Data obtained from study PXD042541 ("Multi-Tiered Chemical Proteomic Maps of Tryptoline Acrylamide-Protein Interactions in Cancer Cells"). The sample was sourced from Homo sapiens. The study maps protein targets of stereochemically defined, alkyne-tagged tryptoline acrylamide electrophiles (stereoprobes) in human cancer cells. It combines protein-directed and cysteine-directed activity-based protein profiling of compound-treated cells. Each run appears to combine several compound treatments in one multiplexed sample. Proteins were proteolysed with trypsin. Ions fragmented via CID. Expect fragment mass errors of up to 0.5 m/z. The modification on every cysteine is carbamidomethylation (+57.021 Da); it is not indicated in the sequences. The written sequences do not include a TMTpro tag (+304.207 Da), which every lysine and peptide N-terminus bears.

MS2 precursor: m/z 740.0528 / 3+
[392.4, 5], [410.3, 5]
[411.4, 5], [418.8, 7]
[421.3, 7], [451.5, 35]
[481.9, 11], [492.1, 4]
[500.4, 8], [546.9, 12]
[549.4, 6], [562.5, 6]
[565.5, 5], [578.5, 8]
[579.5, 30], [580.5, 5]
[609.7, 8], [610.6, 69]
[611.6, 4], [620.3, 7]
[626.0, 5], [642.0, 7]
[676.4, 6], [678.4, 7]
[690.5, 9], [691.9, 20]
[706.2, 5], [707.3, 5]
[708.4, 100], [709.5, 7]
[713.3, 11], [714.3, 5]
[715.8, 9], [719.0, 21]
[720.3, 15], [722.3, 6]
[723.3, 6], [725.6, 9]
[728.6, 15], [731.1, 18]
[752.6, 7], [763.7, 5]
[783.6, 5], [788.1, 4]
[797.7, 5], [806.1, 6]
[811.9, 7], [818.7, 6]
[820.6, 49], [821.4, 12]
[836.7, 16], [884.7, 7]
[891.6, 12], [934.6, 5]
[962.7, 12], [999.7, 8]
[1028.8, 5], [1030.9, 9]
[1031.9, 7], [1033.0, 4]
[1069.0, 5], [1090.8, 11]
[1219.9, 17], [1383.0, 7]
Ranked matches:
- SWGQQAQEYQEQK - very high
Mods: only the fixed ones; Calculated mass: 2217.1311 Da; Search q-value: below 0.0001; Measured neutral mass: 2217.137 Da
Peak assignments: 392.4 b1, 451.5 y1, 481.9 b6++, 500.4 y5++, 578.5 b2, 579.5 y2, 580.5 y2 isotope, 610.6 b8++, 690.5 y3-H2O, 691.9 b9++, 708.4 y3, 709.5 y3 isotope, 728.6 y9++, 763.7 b4, 818.7 y4-H2O, 820.6 b11++, 836.7 y4, 884.7 b12++, 891.6 b5, 962.7 b6, 999.7 y5, 1090.8 b7, 1219.9 b8, 1383.0 b9